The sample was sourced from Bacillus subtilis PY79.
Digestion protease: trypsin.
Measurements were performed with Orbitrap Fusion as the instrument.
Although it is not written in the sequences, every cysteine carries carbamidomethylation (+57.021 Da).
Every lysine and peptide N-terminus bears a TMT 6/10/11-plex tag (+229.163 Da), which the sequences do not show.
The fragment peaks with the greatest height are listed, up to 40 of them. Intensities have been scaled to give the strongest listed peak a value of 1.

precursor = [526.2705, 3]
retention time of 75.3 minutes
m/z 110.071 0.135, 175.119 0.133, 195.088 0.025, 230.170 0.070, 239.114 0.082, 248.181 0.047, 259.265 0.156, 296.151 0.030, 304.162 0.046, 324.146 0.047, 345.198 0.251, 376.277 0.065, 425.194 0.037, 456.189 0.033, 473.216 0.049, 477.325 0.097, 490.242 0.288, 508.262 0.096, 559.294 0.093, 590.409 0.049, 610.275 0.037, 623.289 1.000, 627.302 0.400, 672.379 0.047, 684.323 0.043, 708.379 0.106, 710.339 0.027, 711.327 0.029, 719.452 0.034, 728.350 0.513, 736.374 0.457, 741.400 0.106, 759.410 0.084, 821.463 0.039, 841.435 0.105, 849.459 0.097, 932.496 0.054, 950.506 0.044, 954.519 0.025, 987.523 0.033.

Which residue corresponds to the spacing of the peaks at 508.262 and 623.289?
Taking the difference yields 115.027, in agreement with aspartate (D), residue mass 115.027.

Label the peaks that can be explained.
| m/z | ion |
|---|---|
| 110.071 | H immonium |
| 175.119 | y1 |
| 230.170 | whole tag |
| 239.114 | TH internal |
| 296.151 | HW-CO internal |
| 304.162 | y2 |
| 324.146 | HW internal |
| 345.198 | b1 |
| 425.194 | THW internal |
| 473.216 | y3-NH3 |
| 490.242 | y3 |
| 508.262 | b2 |
| 610.275 | y4-NH3 |
| 623.289 | b3 |
| 627.302 | y4 |
| 708.379 | a4 |
| 710.339 | y5-H2O |
| 711.327 | y5-NH3 |
| 728.350 | y5 |
| 736.374 | b4 |
| 821.463 | a5 |
| 841.435 | y6 |
| 849.459 | b5 |
| 932.496 | b6-H2O |
| 950.506 | b6 |
| 954.519 | y7 |

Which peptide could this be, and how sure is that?
N(deam)YDLITHWER
Confidence: 0.99

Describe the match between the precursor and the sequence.
Calculated m/z: 526.2701; error: +0.8 ppm.

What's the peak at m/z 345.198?
m/z 345.198 = b1; the first residue (N), charge 1+.